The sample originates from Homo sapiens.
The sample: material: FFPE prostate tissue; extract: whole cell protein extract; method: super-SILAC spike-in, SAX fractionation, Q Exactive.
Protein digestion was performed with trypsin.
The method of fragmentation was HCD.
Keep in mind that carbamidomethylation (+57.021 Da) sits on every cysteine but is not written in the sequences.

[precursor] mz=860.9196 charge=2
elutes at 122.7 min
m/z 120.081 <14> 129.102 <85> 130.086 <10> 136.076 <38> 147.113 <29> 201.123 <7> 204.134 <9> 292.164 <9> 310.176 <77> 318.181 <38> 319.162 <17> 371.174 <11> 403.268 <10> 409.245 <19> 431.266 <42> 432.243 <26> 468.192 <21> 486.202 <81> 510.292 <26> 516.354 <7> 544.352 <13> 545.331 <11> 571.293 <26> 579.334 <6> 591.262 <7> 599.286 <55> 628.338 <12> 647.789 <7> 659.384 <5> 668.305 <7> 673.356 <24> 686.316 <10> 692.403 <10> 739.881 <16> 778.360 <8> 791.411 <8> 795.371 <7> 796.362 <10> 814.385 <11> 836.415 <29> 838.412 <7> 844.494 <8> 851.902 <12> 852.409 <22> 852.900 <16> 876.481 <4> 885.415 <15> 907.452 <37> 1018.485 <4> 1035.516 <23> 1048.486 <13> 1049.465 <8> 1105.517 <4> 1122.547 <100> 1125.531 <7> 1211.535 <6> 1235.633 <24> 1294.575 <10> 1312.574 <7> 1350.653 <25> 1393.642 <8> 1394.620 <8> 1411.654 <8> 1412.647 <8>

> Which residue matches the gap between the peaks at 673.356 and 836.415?
The difference is 163.059, which corresponds to tyrosine (Y), residue mass 163.063.

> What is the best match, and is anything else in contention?
[Gln->pyro-Glu]-QMKDISQAYYTVYK
Match confidence: 99%

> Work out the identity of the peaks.
147.113: y1 | 310.176: y2 | 409.245: y3 | 510.292: y4 | 673.356: y5 | 836.415: y6 | 907.452: y7 | 1035.516: y8 | 1122.547: y9 | 1235.633: y10 | 1350.653: y11 | 739.881: y12^2 | 371.174: b3 | 486.202: b4 | 599.286: b5 | 686.316: b6 | 885.415: b8 | 1048.486: b9 | 1211.535: b10 | 1411.654: b12 | 129.102: y1-18 | 130.086: y1-17 | 292.164: y2-18 | 1018.485: y8-17 | 1105.517: y9-17 | 468.192: b4-18 | 668.305: b6-18 | 796.362: b7-18 | 1294.575: b11-18 | 647.789: b11-18^2 | 1393.642: b12-18 | 1394.620: b12-17 | 571.293: a5 | 852.409: parent-17^2 | 201.123: int. IS | 136.076: Y immonium | 1412.647: b12+i